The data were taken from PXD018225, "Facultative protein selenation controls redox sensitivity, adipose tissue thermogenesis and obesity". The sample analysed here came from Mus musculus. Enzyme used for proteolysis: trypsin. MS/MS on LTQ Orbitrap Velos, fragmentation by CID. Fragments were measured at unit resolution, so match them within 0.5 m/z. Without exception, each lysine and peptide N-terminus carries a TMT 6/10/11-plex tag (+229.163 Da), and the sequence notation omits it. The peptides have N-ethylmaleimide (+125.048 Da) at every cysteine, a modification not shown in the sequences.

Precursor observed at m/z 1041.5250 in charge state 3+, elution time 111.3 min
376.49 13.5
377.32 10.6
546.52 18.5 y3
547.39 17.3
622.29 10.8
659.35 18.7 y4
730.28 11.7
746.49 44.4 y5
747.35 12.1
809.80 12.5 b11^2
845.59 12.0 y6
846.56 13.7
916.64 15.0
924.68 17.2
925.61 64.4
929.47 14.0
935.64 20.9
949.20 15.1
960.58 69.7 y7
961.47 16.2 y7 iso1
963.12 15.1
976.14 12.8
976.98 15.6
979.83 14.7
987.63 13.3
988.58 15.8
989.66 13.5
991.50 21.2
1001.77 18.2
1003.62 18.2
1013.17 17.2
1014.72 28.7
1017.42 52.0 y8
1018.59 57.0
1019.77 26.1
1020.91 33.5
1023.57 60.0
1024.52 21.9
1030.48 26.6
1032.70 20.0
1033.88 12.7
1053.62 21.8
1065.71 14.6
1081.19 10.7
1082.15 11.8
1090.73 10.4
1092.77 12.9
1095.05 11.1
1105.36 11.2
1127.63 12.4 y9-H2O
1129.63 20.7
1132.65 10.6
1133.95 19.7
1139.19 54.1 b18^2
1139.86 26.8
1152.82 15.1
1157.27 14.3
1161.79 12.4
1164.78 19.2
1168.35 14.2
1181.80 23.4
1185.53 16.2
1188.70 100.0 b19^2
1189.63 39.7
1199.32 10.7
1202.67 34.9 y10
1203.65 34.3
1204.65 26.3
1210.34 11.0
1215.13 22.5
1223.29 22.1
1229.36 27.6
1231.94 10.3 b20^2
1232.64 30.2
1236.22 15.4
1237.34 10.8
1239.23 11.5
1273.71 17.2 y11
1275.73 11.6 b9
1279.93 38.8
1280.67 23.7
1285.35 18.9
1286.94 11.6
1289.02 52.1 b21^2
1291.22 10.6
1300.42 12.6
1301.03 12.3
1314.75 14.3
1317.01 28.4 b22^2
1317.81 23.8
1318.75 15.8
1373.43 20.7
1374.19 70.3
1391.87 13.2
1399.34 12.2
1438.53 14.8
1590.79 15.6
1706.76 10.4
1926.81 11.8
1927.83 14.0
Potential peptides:
1) AHEPTYFTVDCTEAGQGDVSIGIK selected as M+1 - 0.20
2) AHEPTYFTVDCTEAGQ[Deamidated]GDVSIGIK - 0.15
3) something unlisted - 0.65
Precursor neutral mass: 3121.553 Da (M+1 peak)